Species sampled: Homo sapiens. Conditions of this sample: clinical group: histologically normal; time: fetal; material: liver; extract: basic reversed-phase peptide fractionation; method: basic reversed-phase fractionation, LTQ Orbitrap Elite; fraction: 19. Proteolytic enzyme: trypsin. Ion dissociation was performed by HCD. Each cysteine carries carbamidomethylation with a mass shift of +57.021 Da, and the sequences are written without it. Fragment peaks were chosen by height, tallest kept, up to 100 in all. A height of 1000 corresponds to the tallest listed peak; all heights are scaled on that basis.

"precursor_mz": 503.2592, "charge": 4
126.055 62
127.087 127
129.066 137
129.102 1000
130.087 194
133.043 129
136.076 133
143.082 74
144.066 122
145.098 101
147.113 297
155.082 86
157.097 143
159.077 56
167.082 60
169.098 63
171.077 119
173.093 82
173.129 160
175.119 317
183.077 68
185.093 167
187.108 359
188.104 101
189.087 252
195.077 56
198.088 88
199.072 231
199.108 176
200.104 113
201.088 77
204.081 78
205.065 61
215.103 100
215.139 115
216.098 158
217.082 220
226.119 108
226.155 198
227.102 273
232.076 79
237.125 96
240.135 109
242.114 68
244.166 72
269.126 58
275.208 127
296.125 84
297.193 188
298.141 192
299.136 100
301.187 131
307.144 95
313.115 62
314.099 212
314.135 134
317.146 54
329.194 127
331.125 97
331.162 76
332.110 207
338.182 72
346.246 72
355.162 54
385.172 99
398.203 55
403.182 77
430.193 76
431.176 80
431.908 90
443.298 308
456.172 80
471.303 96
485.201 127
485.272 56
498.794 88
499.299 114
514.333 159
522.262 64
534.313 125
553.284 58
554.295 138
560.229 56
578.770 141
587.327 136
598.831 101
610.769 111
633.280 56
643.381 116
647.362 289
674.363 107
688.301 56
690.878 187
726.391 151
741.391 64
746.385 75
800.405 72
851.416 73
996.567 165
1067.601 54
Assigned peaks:
- 147.113: y1
- 275.208: y2
- 346.246: y3
- 443.298: y4
- 514.333: y5
- 643.381: y6
- 498.794: y9^2+
- 534.313: y10^2+
- 598.831: y11^2+
- 647.362: y12^2+
- 431.908: y12^3+
- 690.878: y13^2+
- 216.098: b2
- 331.125: b3
- 430.193: b4
- 129.102: y1-H2O
- 130.087: y1-NH3
- 746.385: y14-H2O^2+
- 198.088: b2-H2O
- 199.072: b2-NH3
- 313.115: b3-H2O
- 314.099: b3-NH3
- 188.104: a2
- 240.135: internal-APA
- 296.125: internal-Q(+0.98)SP-H2O
- 297.193: internal-APK
- 298.141: internal-PEA
- 314.135: internal-Q(+0.98)SP
- 385.172: internal-AQ(+0.98)SP
- 554.295: internal-PKQEA
Putative peptide: NTDVAQ(+0.98)SPEAPKQEAPAKK
Assignment confidence: 70%
Also possible: N(+0.98)TDVAQSPEAPKQEAPAKK (confidence 20%); NTDVAQSPEAPKQEAPAKK picked at isotope +1 (confidence 5%)
Taxon: Homo sapiens